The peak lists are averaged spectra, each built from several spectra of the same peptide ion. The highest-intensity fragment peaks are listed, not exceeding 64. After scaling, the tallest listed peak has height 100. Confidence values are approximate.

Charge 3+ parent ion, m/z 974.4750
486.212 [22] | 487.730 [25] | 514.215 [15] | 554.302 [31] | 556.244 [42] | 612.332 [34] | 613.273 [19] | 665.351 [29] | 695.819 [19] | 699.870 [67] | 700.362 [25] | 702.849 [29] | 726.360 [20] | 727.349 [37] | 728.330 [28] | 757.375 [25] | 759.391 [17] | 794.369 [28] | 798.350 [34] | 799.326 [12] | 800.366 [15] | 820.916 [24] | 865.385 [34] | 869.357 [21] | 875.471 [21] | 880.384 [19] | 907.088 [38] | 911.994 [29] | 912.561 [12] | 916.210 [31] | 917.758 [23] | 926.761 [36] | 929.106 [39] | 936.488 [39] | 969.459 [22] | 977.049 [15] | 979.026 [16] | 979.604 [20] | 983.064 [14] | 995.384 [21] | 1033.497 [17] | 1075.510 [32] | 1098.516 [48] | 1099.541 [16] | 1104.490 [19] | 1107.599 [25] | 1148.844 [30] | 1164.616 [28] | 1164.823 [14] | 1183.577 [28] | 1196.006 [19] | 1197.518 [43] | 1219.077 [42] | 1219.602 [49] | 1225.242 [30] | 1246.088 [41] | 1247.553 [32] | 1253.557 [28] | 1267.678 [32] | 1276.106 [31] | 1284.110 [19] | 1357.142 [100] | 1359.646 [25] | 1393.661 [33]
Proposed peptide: HAFEAGITFFDTADAYGPHTNEVLLGK
Posterior probability: 90%
Close rivals: none close
Mods: none | Theoretical neutral mass: 2920.4032 Da
Peak annotations: 487.730 [b9++] | 554.302 [y10++] | 556.244 [b5] | 613.273 [b6] | 695.819 [b13-H2O++] | 699.870 [y13++] | 700.362 [y13++ iso1] | 726.360 [b7] | 757.375 [y14++] | 1098.516 [y20++] | 1107.599 [y10] | 1164.616 [y11] | 1183.577 [y22++] | 1219.077 [y23++] | 1357.142 [y25++] | 1359.646 [b25++]

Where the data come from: The analysed material came from Zea mays. Peptide fragmentation: CID.